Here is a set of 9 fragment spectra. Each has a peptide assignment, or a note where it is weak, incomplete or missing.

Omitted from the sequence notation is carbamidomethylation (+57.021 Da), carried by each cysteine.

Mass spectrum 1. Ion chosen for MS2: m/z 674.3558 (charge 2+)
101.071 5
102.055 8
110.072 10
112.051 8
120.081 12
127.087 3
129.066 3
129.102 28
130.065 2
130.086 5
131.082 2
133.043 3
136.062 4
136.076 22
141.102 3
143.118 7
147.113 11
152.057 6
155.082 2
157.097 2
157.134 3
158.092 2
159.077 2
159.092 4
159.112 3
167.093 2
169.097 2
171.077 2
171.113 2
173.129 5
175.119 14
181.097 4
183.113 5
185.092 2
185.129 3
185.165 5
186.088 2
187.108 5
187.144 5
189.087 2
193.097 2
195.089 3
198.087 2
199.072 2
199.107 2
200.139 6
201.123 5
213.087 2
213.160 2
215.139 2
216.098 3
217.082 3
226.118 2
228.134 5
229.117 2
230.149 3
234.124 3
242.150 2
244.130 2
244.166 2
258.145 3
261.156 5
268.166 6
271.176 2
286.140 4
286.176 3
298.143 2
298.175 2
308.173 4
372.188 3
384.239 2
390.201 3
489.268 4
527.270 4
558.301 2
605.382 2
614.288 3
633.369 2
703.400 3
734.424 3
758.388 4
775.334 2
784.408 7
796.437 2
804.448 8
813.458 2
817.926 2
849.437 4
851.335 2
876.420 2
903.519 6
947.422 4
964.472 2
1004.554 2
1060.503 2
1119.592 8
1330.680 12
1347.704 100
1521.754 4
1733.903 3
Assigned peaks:
y1 +R 175.119
y5 605.382
y6 +E 734.424
y7 +D 849.437
y8 +D 964.472
b2 +NL 228.134
b3 +R 384.239
b5 +DD 614.288
b8 +EGF 947.422
b9 +I 1060.503
y1-NH3 158.092
y2-NH3 271.176
a2 200.139
p 1347.704
imm. E 102.055
imm. F 120.081
Proposed peptides:
* NLRDDEGFIIR (90%)
PTMs: none; Error: +2.1 ppm; Intensity explained: 34%; Backbone bonds with an ion: 8 of 10; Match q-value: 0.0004

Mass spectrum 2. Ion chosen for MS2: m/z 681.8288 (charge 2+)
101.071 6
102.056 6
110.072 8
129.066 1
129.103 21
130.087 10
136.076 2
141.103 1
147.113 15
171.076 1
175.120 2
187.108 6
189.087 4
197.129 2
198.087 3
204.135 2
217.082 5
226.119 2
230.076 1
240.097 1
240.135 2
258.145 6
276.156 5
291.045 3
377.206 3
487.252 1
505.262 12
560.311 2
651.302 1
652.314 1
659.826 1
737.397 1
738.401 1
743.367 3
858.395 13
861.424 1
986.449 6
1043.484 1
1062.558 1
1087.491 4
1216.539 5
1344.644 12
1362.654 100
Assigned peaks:
y1 +K 147.113
y2 +E 276.156
y3 +T 377.206
y5 +GA 505.262
b6 743.367
b7 +D 858.395
b9 +GA 986.449
b10 +T 1087.491
b11 +E 1216.539
y1-H2O 129.103
y1-NH3 130.087
y2-H2O 258.145
y5-H2O 487.252
p 1362.654
imm. Q 101.071
imm. E 102.056
Proposed peptides:
* TREEQVDGATEK (90%)
PTMs: none; Error: +0.6 ppm; Intensity explained: 76%; Backbone bonds with an ion: 5 of 11; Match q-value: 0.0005

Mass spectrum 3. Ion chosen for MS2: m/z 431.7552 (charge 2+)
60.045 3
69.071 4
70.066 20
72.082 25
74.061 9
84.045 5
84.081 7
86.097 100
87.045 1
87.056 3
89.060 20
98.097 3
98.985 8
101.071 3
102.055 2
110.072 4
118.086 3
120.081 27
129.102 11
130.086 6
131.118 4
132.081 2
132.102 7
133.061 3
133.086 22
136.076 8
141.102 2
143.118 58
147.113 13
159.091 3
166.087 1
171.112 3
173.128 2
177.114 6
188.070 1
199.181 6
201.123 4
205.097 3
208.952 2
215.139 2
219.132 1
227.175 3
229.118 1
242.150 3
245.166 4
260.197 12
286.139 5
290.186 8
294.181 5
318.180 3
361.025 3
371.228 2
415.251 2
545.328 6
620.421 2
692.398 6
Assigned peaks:
y1 +K 147.113
y2 +L 260.197
y5 +GLD 545.328
y6 +F 692.398
b2 +K[Acetyl]F 318.180
y1-H2O 129.102
y1-NH3 130.086
a1 143.118
a2 290.186
internal GL 171.112
internal LD-CO 201.123
internal FG 205.097
internal LD 229.118
internal GLD 286.139
imm. K-NH3 84.081
imm. L/I 86.097
imm. F 120.081
Proposed peptides:
* K[Acetyl]FGLDLK (65%)
* [Acetyl]-KFGLDLK (25%)

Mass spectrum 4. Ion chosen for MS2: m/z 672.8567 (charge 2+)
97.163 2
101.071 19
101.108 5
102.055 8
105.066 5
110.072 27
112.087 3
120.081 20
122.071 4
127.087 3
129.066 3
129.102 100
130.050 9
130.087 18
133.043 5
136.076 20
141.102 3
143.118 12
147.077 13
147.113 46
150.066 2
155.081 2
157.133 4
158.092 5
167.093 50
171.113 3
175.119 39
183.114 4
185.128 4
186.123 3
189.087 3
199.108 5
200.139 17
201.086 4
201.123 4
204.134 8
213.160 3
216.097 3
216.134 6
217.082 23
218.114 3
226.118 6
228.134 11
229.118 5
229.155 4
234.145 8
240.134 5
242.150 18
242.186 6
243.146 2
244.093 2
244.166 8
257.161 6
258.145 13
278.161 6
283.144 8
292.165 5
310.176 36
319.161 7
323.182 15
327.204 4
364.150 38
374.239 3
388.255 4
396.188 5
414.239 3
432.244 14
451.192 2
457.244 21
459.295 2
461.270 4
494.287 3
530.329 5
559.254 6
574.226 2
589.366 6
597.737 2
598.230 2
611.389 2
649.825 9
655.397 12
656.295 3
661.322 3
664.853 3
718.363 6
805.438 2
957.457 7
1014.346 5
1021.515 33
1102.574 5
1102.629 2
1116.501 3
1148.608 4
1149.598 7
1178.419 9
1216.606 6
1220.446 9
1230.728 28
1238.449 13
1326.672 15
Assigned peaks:
y1 +K 147.113
y3 +LQ 388.255
y4 +A 459.295
y5 +A 530.329
y10 1102.574
y11 +N 1216.606
b2 +KN 243.146
b9 957.457
y1-H2O 129.102
y1-NH3 130.087
y2-H2O 257.161
y2-NH3 258.145
b2-NH3 226.118
a1 101.108
imm. Q 101.071
imm. E 102.055
Proposed peptides:
* KNSEEQVAALQK (90%)
PTMs: none; Error: -4.2 ppm; Intensity explained: 25%; Backbone bonds with an ion: 6 of 11; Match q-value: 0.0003

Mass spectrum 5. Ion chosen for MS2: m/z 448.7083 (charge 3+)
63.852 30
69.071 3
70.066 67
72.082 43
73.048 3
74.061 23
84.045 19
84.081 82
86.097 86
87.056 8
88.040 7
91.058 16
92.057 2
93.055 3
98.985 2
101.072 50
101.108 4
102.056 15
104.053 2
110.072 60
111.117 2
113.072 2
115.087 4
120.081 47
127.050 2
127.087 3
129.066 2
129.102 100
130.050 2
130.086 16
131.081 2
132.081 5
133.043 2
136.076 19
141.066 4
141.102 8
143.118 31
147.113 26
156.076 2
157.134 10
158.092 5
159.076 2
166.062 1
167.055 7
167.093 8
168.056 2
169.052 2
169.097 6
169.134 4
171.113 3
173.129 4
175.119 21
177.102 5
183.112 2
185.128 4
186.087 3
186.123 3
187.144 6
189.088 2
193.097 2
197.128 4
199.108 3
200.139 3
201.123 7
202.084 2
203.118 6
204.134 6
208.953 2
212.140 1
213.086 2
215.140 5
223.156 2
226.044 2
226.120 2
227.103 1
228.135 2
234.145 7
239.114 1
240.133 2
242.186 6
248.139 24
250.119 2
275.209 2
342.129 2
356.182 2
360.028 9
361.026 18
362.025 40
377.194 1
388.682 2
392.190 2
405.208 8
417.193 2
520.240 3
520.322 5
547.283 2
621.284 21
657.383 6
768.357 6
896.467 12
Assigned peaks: no ion series assigned
Proposed peptides: no reliable match

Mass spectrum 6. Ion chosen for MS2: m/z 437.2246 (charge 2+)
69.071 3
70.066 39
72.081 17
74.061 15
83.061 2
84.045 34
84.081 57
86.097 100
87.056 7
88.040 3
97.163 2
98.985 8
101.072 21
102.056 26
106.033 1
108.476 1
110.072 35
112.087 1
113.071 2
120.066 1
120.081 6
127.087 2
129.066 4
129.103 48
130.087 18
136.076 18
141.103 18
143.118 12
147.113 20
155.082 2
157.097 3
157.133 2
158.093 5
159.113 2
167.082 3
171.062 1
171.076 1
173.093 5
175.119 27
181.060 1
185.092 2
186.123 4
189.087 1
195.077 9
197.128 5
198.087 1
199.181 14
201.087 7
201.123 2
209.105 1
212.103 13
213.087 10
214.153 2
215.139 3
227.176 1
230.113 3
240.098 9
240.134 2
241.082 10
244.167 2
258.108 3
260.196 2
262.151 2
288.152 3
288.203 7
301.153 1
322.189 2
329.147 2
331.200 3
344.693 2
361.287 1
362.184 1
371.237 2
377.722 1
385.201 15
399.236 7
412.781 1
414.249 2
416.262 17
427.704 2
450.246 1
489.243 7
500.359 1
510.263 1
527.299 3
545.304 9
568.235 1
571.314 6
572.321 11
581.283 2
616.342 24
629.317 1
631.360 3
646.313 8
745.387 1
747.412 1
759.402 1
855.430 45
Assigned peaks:
y1 +R 175.119
y2 +L 288.203
y3 +Q 416.262
y4 +E 545.304
y5 +A 616.342
y6 +E 745.387
b2 +QE 258.108
b3 +A 329.147
y1-NH3 158.093
y3-NH3 399.236
y4-H2O 527.299
b2-H2O 240.098
b2-NH3 241.082
b5-H2O 568.235
a1 101.072
a2 230.113
a3 301.153
imm. E-H2O 84.045
imm. L/I 86.097
imm. E 102.056
imm. R-NH3 112.087
Proposed peptides:
* QEAEQLR (95%)
PTMs: none; Error: -0.6 ppm; Intensity explained: 35%; Backbone bonds with an ion: 6 of 6; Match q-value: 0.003

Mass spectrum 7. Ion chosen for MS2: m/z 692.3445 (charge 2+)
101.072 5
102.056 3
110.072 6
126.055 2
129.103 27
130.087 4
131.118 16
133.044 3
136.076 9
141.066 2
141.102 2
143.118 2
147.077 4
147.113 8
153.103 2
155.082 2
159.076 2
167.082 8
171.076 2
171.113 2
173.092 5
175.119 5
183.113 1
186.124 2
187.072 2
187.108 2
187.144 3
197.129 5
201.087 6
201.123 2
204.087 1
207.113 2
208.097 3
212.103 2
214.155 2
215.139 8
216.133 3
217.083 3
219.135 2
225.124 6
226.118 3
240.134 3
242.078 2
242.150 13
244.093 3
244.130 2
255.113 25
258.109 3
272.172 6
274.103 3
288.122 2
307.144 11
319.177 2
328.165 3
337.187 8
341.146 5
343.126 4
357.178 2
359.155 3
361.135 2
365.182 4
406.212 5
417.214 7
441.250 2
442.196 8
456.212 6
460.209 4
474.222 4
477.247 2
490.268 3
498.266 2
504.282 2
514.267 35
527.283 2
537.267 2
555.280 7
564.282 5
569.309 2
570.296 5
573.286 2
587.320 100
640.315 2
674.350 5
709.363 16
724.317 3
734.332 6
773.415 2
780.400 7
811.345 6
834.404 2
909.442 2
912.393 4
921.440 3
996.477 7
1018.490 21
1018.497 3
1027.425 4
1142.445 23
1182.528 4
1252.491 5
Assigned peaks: no ion series assigned
Proposed peptides: not identified

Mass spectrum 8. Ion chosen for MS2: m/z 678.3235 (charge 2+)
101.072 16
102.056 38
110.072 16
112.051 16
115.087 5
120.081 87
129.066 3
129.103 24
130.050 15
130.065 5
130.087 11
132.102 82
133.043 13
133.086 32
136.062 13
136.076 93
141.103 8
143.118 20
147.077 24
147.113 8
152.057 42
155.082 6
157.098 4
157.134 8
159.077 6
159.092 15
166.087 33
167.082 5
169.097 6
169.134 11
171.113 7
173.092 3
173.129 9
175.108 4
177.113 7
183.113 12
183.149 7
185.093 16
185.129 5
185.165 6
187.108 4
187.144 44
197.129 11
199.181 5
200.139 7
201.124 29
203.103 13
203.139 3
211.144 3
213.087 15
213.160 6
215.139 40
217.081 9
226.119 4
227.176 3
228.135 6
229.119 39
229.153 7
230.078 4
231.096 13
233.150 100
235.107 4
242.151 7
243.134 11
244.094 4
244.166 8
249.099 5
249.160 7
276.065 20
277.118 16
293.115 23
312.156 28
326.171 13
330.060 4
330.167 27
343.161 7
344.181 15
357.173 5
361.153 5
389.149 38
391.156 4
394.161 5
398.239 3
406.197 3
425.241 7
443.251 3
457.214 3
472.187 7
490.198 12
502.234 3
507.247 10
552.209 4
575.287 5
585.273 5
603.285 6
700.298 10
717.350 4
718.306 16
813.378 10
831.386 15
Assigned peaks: no ion series assigned
Proposed peptides: unassigned

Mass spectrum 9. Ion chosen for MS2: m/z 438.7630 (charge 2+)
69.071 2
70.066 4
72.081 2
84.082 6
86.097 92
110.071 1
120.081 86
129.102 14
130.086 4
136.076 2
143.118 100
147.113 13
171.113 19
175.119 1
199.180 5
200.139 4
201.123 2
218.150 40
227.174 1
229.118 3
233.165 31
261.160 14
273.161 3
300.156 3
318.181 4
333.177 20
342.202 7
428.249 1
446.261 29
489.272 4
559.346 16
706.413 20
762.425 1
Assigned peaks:
y1 +K 147.113
y2 +A 218.150
y3 +D 333.177
y4 +I 446.261
y5 +I 559.346
y6 +F 706.413
b2 +GL 171.113
b3 +F 318.181
y1-H2O 129.102
y1-NH3 130.086
y2-H2O 200.139
y2-NH3 201.123
y4-H2O 428.249
a2 143.118
internal II-CO 199.180
internal II 227.174
internal ID 229.118
internal LF-CO 233.165
internal LF 261.160
internal IDA 300.156
internal IID 342.202
internal FIID 489.272
imm. K-NH3 84.082
imm. L/I 86.097
imm. F 120.081
Proposed peptides:
* GLFIIDAK (95%)
PTMs: none; Error: -0.2 ppm; Intensity explained: 97%; Backbone bonds with an ion: 6 of 7; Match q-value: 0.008

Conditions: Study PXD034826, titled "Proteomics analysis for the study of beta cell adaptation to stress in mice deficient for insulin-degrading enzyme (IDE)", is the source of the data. Origin (species): Mus musculus. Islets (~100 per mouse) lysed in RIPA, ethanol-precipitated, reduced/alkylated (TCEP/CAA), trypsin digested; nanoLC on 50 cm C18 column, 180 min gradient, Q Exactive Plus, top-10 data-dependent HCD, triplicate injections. Digestion: trypsin. Charge deconvolution was applied to those fragments whose charge was readable.